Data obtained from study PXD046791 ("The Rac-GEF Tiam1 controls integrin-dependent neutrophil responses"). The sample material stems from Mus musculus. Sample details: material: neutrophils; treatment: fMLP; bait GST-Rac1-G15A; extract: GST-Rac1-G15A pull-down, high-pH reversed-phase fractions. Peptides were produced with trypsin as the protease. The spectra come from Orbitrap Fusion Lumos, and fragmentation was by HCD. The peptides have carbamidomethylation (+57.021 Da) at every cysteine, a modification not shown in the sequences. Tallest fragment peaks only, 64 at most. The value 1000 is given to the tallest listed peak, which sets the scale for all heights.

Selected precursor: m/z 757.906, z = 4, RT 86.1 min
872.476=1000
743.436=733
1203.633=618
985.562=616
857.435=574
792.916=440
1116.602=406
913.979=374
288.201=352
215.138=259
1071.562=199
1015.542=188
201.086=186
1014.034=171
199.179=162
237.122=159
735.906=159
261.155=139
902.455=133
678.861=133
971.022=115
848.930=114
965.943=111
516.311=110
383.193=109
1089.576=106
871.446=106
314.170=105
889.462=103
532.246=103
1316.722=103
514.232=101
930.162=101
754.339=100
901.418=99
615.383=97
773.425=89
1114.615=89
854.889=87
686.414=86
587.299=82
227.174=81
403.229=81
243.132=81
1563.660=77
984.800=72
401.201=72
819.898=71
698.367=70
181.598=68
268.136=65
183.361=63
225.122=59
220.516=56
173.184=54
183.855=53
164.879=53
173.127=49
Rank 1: ELFLKEEISLLEDLNQVIENRLENK (near certain, 99%)
Mods: none | Chemical formula: C134H222N34O45 | Precursor neutral mass: 3027.595 Da
Fragment ions:
m/z 215.14: a_2
m/z 225.12: b_2-H2O
m/z 243.13: b_2
m/z 261.16: y_2
m/z 678.86: y_11++
m/z 773.43: y_6
m/z 792.92: y_13++
m/z 848.93: y_14-NH3++
m/z 857.44: y_14++
m/z 871.45: b_7-H2O
m/z 889.46: b_7
m/z 902.46: y_7
m/z 913.98: y_15++
m/z 1014.03: y_17++
m/z 1015.54: y_8
m/z 1071.56: b_9-H2O
m/z 1089.58: b_9
m/z 1114.62: y_9